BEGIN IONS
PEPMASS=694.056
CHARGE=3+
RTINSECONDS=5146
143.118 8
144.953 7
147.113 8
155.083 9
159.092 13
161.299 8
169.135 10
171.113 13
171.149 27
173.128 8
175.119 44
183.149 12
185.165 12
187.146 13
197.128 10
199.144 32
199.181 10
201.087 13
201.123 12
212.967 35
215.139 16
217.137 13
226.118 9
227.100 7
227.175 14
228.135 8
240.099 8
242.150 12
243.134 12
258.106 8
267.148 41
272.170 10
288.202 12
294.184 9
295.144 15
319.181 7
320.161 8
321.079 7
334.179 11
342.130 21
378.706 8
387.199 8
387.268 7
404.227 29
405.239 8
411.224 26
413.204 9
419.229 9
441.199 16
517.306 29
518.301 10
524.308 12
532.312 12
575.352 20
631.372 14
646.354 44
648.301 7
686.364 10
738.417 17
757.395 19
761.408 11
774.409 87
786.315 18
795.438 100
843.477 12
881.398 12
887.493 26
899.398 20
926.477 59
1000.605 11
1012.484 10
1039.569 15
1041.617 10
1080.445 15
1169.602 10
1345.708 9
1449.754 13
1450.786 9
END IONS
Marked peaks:
ion	m/z
y1+ +R	175.119
y2+ +L	288.202
y3+ +V	387.268
y5+ +ST	575.352
y6+ +Y	738.417
y7+ +G	795.438
y8+ +M	926.477
y9+ +I	1039.569
y13+	1449.754
b2+ +VV	199.144
b5+ +IGY	532.312
b6+ +V	631.372
b10+	1041.617
a2+	171.149
internal GYV	320.161
internal IGY	334.179
internal PLAE	411.224
internal PLAEI	524.308
Best match: VVIGYVPLAEIMGYSTVLR
Estimated confidence: 0.99
Bond coverage: 11 of 18; Protein's organism: Bos taurus; Measured neutral mass: 2079.146 Da; Order taken from the database: I3-Y5, P7-E10, S15-T16

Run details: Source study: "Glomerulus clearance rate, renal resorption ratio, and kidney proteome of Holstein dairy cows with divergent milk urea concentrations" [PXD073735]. The biological material was derived from Bos taurus. The sample: strain: German Holstein; material: kidney cortex and medulla; medium: total mixed ration, 15% crude protein. Enzyme: trypsin. Instrument used: Q Exactive HF.